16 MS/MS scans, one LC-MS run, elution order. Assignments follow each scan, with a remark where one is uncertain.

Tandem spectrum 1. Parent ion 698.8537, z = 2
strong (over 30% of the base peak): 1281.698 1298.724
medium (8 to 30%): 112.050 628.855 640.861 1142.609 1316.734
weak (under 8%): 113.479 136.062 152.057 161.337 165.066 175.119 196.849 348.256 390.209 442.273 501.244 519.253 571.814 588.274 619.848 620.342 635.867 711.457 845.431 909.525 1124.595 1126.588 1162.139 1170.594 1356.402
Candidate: [TMTpro]-HLRS[Phospho]ESQR
Conf.: 90%
Assigned peaks: 175.119 = y1 | 390.209 = y3 | 519.253 = y4 | 442.273 = b1 | 711.457 = b3 | 501.244 = y4-H2O | 588.274 = y5-H3PO4 | 909.525 = b5-H3PO4

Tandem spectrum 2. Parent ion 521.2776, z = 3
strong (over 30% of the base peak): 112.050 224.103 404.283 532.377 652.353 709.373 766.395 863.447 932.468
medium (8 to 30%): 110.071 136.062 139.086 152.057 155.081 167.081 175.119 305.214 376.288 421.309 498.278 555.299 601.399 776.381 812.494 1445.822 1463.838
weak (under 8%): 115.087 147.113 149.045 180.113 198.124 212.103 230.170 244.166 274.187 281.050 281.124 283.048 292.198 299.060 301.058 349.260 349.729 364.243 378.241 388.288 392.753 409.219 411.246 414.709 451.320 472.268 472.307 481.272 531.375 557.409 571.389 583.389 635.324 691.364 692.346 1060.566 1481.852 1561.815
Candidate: no reliable match

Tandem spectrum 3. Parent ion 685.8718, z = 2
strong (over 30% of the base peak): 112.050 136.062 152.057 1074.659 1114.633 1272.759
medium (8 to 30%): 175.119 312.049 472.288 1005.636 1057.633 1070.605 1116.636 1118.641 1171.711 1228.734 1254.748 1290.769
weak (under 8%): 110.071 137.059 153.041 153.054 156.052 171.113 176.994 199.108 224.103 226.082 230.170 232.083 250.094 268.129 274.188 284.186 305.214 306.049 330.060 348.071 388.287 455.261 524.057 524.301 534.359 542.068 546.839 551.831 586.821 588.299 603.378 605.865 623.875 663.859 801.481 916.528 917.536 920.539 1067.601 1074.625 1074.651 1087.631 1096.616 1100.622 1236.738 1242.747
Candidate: unassigned

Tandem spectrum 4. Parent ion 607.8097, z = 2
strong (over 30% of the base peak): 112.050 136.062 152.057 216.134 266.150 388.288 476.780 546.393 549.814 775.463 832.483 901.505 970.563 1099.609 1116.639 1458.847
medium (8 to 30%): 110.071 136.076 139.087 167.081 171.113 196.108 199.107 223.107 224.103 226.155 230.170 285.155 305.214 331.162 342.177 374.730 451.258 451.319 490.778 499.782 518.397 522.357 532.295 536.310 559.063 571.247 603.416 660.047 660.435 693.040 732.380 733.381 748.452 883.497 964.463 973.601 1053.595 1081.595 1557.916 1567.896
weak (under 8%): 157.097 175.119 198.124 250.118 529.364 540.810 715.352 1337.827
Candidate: no confident match

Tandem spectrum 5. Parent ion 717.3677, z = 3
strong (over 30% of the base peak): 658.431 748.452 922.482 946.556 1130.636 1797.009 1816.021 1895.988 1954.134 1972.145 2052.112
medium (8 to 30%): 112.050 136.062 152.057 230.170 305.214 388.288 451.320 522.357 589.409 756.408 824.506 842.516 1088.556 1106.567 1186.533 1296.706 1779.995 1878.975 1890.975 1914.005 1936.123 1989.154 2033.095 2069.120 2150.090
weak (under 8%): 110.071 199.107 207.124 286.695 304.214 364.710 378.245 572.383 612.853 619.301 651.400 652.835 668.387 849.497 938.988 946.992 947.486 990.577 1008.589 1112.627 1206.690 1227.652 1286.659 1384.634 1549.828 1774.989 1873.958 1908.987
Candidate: no peptide assigned

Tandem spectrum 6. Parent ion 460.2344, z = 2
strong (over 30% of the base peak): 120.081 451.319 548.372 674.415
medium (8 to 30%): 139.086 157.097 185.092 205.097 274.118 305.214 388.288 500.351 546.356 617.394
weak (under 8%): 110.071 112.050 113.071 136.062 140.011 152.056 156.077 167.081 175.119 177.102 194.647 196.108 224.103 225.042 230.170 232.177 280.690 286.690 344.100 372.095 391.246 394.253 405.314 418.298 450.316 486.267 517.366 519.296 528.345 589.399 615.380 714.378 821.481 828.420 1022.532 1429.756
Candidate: no confident match

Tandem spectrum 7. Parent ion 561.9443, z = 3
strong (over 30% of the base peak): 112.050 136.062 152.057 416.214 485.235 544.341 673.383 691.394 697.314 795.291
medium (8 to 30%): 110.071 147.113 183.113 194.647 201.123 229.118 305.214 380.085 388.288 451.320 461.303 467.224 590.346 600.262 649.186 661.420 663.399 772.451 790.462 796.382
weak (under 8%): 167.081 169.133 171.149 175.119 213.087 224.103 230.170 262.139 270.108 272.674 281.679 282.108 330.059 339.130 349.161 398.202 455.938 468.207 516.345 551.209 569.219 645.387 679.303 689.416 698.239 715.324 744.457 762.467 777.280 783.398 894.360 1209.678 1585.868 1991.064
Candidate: [TMTpro]-GS[Phospho]AAGGEPERRGR
Conf.: 25%
Next best: [TMTpro]-VDGPVSSEMESSR, probability 10%
Another sequence also explains some of the peaks.
Assigned peaks (top candidate): 175.119 = y1 | 544.341 = y4 | 272.674 = y4++ | 673.383 = y5 | 305.214 = intact tag

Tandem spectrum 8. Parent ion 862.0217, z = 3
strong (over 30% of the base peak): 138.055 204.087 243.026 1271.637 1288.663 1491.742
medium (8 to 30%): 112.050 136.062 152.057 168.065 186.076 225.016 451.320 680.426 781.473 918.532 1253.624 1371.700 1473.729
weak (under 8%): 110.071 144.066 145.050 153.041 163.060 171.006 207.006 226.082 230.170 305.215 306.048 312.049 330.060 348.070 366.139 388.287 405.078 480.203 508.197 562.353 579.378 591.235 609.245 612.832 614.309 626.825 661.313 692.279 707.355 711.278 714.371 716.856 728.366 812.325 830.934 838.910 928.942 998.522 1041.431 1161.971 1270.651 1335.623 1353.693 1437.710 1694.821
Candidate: not identified

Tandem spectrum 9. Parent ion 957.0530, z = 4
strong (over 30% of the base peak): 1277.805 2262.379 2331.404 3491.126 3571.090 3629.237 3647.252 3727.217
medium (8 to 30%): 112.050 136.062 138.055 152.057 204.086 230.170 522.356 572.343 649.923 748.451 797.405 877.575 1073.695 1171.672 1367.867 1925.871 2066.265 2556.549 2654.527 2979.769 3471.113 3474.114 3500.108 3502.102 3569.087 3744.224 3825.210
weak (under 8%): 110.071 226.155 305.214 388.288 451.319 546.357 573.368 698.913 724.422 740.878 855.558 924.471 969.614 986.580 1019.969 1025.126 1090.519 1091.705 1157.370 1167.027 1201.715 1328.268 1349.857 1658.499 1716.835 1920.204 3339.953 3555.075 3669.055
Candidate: no reliable match

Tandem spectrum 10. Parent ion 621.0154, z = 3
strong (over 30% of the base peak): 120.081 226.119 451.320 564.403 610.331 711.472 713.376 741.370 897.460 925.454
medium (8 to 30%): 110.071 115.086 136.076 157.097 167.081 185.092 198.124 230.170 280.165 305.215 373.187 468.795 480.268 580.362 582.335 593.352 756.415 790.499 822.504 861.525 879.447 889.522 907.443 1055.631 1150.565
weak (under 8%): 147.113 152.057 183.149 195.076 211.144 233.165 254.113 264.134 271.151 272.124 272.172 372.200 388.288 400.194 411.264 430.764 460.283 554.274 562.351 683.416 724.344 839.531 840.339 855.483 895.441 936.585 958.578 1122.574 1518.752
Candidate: no reliable match

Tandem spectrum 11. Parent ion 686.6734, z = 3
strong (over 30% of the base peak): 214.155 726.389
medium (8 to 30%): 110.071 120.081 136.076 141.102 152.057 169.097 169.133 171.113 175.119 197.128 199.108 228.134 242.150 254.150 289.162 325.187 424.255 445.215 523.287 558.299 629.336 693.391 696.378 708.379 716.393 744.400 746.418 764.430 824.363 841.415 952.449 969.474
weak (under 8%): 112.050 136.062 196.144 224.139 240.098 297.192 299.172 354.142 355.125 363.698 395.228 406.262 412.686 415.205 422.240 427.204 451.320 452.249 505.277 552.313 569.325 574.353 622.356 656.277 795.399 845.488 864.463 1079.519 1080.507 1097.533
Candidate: no peptide assigned

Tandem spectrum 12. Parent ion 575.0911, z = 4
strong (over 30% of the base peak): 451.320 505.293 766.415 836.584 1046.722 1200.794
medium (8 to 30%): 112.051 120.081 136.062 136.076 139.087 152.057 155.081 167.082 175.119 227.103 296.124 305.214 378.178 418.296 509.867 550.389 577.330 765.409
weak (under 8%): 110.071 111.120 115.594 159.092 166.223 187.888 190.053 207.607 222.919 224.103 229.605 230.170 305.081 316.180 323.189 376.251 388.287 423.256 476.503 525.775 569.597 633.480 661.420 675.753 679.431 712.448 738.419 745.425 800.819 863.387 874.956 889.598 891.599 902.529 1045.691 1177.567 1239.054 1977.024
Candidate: [TMTpro]-K[TMTpro]VPLPGPGS[Phospho]PEVK[TMTpro]
Conf.: 99%
Assigned peaks: 451.320 = y1 | 550.389 = y2 | 679.431 = y3 | 836.584 = b2 | 1046.722 = b4 | 1200.794 = b6 | 661.420 = y3-H2O | 423.256 = y5-H3PO4++ | 902.529 = y6-H3PO4 | 577.330 = y9-H3PO4++ | 712.448 = b9-H3PO4++ | 155.081 = internal PG | 227.103 = internal PE | 305.214 = intact tag

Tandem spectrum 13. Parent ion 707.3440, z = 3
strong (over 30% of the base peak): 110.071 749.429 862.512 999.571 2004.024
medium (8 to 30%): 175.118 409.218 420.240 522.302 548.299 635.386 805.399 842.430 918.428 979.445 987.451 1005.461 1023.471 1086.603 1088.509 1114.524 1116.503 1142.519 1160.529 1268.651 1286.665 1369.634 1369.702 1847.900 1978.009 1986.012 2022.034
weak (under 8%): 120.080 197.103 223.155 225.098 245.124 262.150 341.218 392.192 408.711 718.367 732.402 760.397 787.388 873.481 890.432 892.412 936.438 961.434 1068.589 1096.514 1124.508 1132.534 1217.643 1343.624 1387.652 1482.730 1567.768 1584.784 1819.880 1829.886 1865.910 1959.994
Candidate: [TMTpro]-DQSTS[Phospho]MSHINLLFSR
Conf.: 45%
Next best: [TMTpro]-DQS[Phospho]TSMSHINLLFSR, probability 40%; [TMTpro]-DQST[Phospho]SMSHINLLFSR, probability 15%
Positional isomers that this scan does not fully resolve.
Assigned peaks (top candidate): 175.118 = y1 | 262.150 = y2 | 409.218 = y3 | 522.302 = y4 | 635.386 = y5 | 749.429 = y6 | 862.512 = y7 | 999.571 = y8 | 1086.603 = y9 | 1217.643 = y10 | 420.240 = b1 | 548.299 = b2 | 245.124 = y2-NH3 | 392.192 = y3-NH3 | 732.402 = y6-NH3 | 1068.589 = y9-H2O | 1286.665 = y11-H3PO4 | 718.367 = b4-H2O | 805.399 = b5-H3PO4 | 936.438 = b6-H3PO4 | 1023.471 = b7-H3PO4 | 1160.529 = b8-H3PO4 | 1387.652 = b10-H3PO4 | 197.103 = internal SH-CO | 225.098 = internal SH | 341.218 = internal INL | 110.071 = immonium H | 120.080 = immonium F

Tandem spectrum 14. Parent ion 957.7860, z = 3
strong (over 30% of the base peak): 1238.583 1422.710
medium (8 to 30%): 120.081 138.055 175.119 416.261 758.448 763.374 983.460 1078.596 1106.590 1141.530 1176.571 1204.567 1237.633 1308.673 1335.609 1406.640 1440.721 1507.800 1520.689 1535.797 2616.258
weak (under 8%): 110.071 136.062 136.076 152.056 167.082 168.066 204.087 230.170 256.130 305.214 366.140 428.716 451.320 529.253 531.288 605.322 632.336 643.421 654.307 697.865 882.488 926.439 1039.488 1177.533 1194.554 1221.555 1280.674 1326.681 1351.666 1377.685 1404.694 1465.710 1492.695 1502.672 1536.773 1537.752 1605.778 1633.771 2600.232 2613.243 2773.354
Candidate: no peptide assigned

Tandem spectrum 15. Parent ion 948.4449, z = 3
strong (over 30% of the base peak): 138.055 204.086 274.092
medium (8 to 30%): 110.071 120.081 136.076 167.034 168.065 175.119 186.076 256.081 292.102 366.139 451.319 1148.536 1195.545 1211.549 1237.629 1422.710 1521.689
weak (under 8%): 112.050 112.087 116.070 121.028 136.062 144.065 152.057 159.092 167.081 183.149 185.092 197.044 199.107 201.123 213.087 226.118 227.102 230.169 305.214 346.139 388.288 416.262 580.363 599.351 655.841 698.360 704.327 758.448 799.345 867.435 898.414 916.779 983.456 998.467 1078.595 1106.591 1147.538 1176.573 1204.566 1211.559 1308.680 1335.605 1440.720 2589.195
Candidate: not identified

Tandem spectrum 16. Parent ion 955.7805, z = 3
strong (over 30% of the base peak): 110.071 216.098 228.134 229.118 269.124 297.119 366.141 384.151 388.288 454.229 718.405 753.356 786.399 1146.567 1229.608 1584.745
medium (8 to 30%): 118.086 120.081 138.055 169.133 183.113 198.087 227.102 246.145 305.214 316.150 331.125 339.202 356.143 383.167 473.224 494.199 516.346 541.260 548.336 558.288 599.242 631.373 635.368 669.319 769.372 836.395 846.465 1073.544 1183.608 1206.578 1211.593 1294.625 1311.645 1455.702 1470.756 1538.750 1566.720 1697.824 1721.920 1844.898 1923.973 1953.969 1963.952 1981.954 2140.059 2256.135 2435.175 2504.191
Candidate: not identified

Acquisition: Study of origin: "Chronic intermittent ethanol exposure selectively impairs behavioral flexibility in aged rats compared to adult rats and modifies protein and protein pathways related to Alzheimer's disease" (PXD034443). Source organism: Rattus norvegicus. Sample conditions: material: hippocampus; time: young adult (8 weeks old at start); extract: phosphopeptide enrichment; tmt mix: ethanol gavage and water gavage rats; fraction: 10. The protein sample was treated with trypsin for digestion. These spectra were measured on Q Exactive HF.